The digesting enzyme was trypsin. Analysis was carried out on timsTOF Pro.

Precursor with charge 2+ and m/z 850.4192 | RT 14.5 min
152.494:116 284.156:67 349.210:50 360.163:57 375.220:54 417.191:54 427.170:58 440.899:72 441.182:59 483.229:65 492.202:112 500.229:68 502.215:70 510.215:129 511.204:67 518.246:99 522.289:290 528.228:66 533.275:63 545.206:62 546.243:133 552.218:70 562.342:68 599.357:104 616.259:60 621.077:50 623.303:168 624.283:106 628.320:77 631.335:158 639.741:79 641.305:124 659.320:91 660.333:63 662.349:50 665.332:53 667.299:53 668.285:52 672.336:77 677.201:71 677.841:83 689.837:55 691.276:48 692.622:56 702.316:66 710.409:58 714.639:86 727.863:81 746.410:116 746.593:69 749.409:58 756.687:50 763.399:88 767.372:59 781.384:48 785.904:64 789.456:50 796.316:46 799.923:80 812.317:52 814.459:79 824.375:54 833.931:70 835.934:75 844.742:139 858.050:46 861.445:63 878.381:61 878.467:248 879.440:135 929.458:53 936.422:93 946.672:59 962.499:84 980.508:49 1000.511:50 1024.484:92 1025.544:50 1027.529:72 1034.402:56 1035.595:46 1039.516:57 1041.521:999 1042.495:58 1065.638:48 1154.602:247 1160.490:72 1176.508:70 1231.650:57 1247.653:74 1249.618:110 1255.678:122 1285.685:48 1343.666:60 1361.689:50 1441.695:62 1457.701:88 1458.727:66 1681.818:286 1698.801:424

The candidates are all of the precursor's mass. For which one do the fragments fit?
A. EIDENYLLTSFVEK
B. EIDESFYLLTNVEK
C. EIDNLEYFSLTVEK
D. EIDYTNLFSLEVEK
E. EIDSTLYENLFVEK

Option: E; peptide: EIDSTLYENLFVEK. Matched b and y ions by option: 4 for A, 3 for B, 3 for C, 3 for D and 12 for E.

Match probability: 0.99
Fragment ions: 1041.521 [y8], 522.289 [y4], 878.467 [y7], 1154.602 [y9], 546.243 [b5], 641.305 [b6-H2O], 1255.678 [y10], 1024.484 [y8-NH3], 659.320 [b6], 1457.701 [y12], 628.320 [y10++], 528.228 [b5-H2O], 785.904 [y13++], 861.445 [y7-NH3], 749.409 [y6], 375.220 [y3]